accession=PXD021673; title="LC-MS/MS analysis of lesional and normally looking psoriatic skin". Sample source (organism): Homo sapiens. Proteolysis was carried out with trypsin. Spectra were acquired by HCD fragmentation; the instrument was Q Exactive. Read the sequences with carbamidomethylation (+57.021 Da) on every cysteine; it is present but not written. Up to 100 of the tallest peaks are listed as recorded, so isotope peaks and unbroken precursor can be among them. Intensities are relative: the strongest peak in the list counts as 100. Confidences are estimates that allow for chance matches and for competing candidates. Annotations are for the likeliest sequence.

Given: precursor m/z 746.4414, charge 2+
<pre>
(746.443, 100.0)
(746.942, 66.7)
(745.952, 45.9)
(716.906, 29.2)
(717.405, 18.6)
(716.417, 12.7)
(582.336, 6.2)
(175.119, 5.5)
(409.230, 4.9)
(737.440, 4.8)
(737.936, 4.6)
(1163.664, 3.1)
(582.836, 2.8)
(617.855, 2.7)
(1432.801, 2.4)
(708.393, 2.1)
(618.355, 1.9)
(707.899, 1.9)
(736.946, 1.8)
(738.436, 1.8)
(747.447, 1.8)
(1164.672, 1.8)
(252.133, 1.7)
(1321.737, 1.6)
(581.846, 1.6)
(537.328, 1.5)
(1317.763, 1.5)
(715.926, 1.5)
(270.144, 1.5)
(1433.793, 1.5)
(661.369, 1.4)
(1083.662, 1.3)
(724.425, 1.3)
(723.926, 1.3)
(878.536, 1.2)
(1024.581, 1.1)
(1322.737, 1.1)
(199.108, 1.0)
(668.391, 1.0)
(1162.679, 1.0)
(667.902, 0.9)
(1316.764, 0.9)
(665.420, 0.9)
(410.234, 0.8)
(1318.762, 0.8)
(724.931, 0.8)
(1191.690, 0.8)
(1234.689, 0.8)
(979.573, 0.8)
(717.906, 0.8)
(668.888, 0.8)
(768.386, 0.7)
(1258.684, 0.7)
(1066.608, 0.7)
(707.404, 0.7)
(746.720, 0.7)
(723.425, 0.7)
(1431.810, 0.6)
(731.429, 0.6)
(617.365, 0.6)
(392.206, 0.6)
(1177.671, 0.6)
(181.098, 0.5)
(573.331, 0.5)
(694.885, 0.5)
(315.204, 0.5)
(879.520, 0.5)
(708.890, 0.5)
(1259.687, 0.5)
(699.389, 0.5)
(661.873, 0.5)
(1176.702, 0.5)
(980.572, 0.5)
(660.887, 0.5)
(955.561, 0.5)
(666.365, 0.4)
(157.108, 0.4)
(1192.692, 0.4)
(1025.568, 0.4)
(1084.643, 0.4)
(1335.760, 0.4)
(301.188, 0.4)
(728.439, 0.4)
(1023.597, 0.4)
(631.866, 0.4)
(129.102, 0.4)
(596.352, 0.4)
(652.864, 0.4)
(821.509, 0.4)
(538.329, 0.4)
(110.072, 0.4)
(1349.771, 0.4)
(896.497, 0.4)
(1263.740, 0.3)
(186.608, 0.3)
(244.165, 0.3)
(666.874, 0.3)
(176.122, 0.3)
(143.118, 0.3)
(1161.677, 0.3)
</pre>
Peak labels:
y1+	175.119
y3+	409.230
y4+	537.328
y5+	665.420
y7+	821.509
y8+	878.536
y9+	979.573
y10+	1066.608
y11+	1163.664
y11++	582.336
y12+	1234.689
y12++	617.855
y13+	1321.737
y13++	661.369
b10+	955.561
b11+	1083.662
b13+	1317.763
y1-H2O+	157.108
y3-NH3+	392.206
y11-H2O++	573.331
y13-NH3++	652.864
b12-H2O+	1162.679
b12-H2O++	581.846
parent-H2O++	737.440
parent++	746.443
immonium H	110.072
y1+ isotope	176.122
y3+ isotope	410.234
y4+ isotope	538.329
y11++ isotope	582.836
y12++ isotope	618.355
y13++ isotope	661.873
parent-H2O++ isotope	737.936
parent-H2O++ 2nd isotope	738.436
parent++ isotope	746.942
parent++ 2nd isotope	747.447
y9+ isotope	980.572
y11+ isotope	1164.672
b13+ isotope	1318.762
y13+ isotope	1322.737
Rank 1: K[+42.0470]SAPSTGGVKKPHR (90%)
Modified residues: trimethylation on K1 | Chemical formula: C65H114N22O18 | Theoretical neutral mass: 1490.8681 Da | Precursor error: +0.1 ppm | Protein's organism: Homo sapiens | Neutral mass: 1490.868 Da | Order not fixed by the main ion series: G8-V9, P12-H13